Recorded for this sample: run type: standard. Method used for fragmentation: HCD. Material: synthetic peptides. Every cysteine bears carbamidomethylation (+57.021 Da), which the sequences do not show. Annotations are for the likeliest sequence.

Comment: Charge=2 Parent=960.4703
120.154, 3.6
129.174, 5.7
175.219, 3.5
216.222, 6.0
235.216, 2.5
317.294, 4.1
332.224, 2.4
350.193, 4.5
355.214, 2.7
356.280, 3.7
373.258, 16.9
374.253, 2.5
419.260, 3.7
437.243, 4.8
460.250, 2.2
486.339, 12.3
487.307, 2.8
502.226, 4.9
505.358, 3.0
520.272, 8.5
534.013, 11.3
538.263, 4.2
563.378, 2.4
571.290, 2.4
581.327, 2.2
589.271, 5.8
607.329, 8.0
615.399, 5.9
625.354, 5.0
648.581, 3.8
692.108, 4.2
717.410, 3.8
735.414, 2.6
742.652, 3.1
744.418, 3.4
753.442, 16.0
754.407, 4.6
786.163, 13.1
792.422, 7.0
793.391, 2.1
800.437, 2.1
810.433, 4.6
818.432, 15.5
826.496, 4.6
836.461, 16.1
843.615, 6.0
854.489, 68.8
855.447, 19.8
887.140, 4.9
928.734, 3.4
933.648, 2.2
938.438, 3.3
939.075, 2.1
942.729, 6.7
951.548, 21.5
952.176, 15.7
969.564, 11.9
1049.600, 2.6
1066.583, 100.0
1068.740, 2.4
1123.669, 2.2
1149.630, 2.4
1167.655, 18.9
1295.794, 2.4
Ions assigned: y3-H2O at 355.214
Matches: {"FSDSTSKTPPQEELPTR": 0.60}